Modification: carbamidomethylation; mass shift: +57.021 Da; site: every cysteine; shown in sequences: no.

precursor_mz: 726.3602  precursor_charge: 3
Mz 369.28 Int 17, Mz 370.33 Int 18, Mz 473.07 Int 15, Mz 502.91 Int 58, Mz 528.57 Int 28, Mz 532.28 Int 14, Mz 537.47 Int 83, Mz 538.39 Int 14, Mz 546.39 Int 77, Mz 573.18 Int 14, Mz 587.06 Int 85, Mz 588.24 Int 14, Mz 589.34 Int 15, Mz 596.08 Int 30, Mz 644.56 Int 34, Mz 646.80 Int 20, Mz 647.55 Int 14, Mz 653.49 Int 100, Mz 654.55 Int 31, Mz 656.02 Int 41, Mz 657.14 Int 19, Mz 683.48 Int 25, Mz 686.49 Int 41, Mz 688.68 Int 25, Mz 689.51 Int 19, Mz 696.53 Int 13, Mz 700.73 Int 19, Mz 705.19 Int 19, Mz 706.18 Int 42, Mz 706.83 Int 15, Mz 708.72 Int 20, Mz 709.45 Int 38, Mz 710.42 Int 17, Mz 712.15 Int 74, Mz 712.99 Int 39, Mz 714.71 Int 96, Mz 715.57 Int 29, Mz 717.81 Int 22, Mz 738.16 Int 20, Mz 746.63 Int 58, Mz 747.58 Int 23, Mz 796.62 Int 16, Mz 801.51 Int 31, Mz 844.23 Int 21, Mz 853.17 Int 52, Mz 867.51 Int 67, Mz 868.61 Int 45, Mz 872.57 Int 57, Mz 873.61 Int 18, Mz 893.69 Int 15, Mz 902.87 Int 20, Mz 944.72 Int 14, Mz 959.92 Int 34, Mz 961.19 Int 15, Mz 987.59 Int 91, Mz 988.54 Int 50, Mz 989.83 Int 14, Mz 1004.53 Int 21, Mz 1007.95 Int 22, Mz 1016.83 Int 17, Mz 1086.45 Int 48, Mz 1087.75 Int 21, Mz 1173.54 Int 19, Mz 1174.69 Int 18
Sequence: (+43.01)-LERYFDHSVDADVNVNLK
Est. probability: 75%
Other possibilities: something else (prob. 25%)
Measured neutral mass: 2176.059 Da
Peaks accounted for:
502.91 → b7^2
546.39 → b8^2
596.08 → b9^2
653.49 → b10^2
656.02 → y12^2
686.49 → y6
746.63 → b12^2
801.51 → y7
853.17 → b14^2
867.51 → b6
872.57 → y8
873.61 → y8+i
893.69 → b15-H2O^2
959.92 → b16^2
987.59 → y9
988.54 → y9+i
1004.53 → b7

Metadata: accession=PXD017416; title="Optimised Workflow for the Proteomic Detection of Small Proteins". The sample is from Bacillus subtilis subsp. subtilis str. 168. Recorded for this sample: strain: 168 trp+; material: cells; extract: Lys-C digest; method: LTQ Orbitrap Elite, CID. The data were collected using CID fragmentation. Fragments were measured at unit resolution, so match them within 0.5 m/z.